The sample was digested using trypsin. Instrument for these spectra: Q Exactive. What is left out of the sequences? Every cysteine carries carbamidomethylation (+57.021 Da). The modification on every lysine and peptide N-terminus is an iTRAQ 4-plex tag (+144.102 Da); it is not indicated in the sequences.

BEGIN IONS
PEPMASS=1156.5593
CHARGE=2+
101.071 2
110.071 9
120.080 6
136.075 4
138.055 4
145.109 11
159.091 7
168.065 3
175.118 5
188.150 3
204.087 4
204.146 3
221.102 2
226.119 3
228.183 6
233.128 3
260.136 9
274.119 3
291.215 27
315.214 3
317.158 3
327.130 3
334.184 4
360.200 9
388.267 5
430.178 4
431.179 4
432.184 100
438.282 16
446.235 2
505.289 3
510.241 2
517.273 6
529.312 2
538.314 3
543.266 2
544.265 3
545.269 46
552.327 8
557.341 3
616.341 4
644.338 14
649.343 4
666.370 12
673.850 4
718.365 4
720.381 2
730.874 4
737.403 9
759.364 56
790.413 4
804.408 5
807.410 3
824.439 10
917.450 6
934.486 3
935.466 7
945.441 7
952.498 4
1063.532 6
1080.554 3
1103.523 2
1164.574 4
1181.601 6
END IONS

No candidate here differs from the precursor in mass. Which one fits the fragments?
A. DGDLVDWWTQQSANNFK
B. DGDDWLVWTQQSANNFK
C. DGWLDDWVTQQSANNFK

A, sequence DGDLVDWWTQQSANNFK.

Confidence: 99%
Peak assignments:
ion	m/z
Q immonium	101.071
F immonium	120.080
intact tag	145.109
W immonium	159.091
b_1	260.136
y_1	291.215
b_2	317.158
b_3	432.184
y_2	438.282
a_4	517.273
b_4	545.269
y_3	552.327
a_5	616.341
b_5	644.338
y_4-NH3	649.343
y_4	666.370
y_5-NH3	720.381
y_5	737.403
b_6	759.364
y_6-NH3	807.410
y_6	824.439
a_7	917.450
y_7-H2O	934.486
y_7-NH3	935.466
b_7	945.441
y_7	952.498
y_8-NH3	1063.532
y_8	1080.554
y_9-NH3	1164.574
y_9	1181.601